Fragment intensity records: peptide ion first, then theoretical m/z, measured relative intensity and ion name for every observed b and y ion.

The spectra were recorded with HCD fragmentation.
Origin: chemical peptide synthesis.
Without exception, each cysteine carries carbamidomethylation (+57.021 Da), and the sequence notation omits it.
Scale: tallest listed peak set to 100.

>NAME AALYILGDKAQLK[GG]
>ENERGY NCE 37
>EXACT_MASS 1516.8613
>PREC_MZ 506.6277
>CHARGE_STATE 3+
143.081;55 [b2]
256.166;95 [b3]
261.156;100 [y1]
374.240;49 [y2]
408.732;14 [y6^2+]
419.229;27 [b4]
493.785;9 [y8^2+]
502.298;17 [y3]
532.313;7 [b5]
573.336;13 [y4]
631.859;1 [y10^2+]
645.397;2 [b6]
701.430;12 [y5]
702.419;7 [b7]
816.457;39 [y6]
817.445;15 [b8]
873.479;67 [y7]
986.563;47 [y8]
1099.647;7 [y9]

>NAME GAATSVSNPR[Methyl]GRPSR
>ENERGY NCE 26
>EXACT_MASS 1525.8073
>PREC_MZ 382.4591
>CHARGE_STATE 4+
129.066;16 [b2]
200.103;5 [b3]
301.151;1 [b4]
347.528;6 [y9^3+]
359.204;1 [y3]
380.551;15 [y10^3+]
409.562;75 [y11^3+]
420.252;2 [y7^2+]
422.562;1 [b13^3+]
443.244;100 [y12^3+]
466.924;85 [y13^3+]
477.273;1 [y8^2+]
520.789;9 [y9^2+]
570.323;7 [y10^2+]
613.839;18 [y11^2+]
664.363;4 [y12^2+]

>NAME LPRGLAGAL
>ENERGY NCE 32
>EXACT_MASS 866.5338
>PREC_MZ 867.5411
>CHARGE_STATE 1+
367.245;23 [b3]
424.267;6 [b4]
657.404;29 [y7]
665.409;8 [b7]
736.446;14 [b8]
754.457;100 [y8]